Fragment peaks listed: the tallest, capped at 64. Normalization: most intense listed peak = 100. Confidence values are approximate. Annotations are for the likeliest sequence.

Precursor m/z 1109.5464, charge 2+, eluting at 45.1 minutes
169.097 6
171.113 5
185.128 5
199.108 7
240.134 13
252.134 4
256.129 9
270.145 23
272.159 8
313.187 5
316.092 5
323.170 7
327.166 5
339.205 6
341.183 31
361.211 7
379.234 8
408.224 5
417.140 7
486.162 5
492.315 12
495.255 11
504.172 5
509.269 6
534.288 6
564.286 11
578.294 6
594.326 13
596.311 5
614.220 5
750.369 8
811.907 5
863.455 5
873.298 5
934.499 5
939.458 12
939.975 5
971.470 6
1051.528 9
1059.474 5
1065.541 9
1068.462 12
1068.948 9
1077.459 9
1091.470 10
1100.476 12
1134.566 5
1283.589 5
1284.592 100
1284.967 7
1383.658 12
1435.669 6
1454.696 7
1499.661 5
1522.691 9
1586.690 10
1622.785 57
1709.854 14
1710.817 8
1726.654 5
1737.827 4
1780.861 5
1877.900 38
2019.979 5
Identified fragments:
internal-PA 169.10
a(2)+ 171.11
b(2)+ 199.11
internal-PAA 240.13
b(3)-H2O+ 252.13
internal-PAS 256.13
b(3)+ 270.15
a(4)+ 313.19
b(4)-H2O+ 323.17
internal-APAS 327.17
internal-PAAV 339.21
b(4)+ 341.18
internal-PAAPA 408.22
internal-PAAPAS 495.26
b(6)+ 509.27
b(7)-H2O+ 578.29
b(11)+ 934.50
y(20)++ 939.46
y(10)+ 971.47
y(13)+ 1284.59
y(14)+ 1383.66
y(15)+ 1454.70
y(17)+ 1622.79
y(19)+ 1780.86
y(20)+ 1877.90
y(22)+ 2019.98
Possible peptides:
#1 TPAAPASPAAVPSEGSGGSTTGWR(+6), 0.90
PTMs: a heavy SILAC label on R24; Calculated monoisotopic mass: 2217.0758 Da; Precursor error: +1.1 ppm; Share of listed intensity explained: 58%; Backbone bonds with an ion: 10 of 23; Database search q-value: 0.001; Protein's organism: Homo sapiens; Order not fixed by the main ion series: T1-P2, P8-A9, P12-E14, G15-R24

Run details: The sample derives from Homo sapiens. Conditions of this sample: strain: HAP1; material: cells; dose: 5 µM; time: 4 hours; extract: diGly (ubiquitin remnant) peptide enrichment. The protease used was trypsin. Mass spectrometer: Q Exactive Plus. Fragmentation method: HCD.